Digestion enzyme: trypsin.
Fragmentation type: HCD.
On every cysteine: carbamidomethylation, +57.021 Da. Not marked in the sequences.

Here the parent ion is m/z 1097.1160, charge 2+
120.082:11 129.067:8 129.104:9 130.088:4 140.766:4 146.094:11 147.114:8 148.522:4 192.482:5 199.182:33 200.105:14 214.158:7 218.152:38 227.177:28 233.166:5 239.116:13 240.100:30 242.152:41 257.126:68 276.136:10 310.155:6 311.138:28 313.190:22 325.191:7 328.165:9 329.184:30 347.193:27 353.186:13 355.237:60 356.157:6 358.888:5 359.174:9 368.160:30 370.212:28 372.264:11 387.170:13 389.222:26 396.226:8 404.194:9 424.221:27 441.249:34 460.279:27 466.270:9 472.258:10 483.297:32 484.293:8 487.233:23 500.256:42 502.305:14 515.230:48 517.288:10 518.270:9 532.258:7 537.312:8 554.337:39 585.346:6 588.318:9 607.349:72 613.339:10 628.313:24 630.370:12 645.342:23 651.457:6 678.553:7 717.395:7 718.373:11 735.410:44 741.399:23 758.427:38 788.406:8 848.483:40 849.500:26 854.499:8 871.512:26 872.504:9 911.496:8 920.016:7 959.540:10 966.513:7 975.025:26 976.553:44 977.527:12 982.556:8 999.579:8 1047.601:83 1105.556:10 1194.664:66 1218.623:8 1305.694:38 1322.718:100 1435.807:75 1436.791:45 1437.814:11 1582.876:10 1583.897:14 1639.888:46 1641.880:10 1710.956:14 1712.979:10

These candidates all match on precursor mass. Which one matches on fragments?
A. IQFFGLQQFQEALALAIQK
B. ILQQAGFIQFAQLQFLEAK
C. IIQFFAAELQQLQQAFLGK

Answer: B
Matched b and y ions stand at 4 for A, 20 for B and 4 for C.

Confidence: 99%
Assigned peaks: imm F 120.082 | int(AG) 129.067 | y1-H2O 129.104 | y1-NH3 130.088 | y1 147.114 | a2 199.182 | int(QA) 200.105 | int(LQ-CO) 214.158 | y2 218.152 | b2 227.177 | int(LQ) 242.152 | int(QQ) 257.126 | int(QF) 276.136 | int(AQL) 313.190 | int(QQA) 328.165 | y3-H2O 329.184 | y3 347.193 | b3 355.237 | int(LQQ) 370.212 | int(FIQ) 389.222 | int(QAGF) 404.194 | int(LQQA) 441.249 | y4 460.279 | b4-NH3 466.270 | b4 483.297 | int(LQFL) 502.305 | b5-NH3 537.312 | b5 554.337 | y5 607.349 | y6-H2O 717.395 | y6 735.410 | b7-NH3 741.399 | b7 758.427 | b8 871.512 | y16-NH3++ 911.496 | y17-H2O++ 975.025 | y8 976.553 | b9 999.579 | y9 1047.601 | y10 1194.664 | y11-NH3 1305.694 | y11 1322.718 | y12 1435.807 | y13 1582.876 | y14 1639.888